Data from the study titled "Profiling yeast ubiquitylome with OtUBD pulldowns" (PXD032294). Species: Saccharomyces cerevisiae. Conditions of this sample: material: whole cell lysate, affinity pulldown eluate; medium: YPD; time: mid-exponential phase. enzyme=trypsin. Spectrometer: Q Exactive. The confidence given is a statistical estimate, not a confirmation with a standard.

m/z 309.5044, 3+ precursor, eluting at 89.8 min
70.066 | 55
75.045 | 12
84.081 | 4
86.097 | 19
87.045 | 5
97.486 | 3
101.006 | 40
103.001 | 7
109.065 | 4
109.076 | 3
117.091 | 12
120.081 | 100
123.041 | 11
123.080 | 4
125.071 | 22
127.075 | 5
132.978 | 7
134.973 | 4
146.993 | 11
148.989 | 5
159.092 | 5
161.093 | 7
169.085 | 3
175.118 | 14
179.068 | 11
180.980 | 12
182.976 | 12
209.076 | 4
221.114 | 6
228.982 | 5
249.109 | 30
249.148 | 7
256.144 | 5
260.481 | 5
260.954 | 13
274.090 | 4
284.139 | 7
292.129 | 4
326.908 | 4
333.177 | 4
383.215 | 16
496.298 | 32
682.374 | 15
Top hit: FPWLAHR
Confidence: 95%
Chemical formula: C46H63N13O8; Calculated monoisotopic mass: 925.4923 Da; Precursor error: -1.0 ppm; Explained intensity: 50%; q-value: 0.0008; Protein match: Protein HIR1 (HIR1, P32479); Protein positions: 6-12; Species: Saccharomyces cerevisiae
Fragment matches: imm P = 70.07, imm L/I = 86.10, imm F = 120.08, imm W = 159.09, y1 = 175.12, internal PW-CO = 256.14, y6³⁺ = 260.48, internal PW = 284.14, y5-NH3²⁺ = 333.18, y3 = 383.22, y4 = 496.30, y5 = 682.37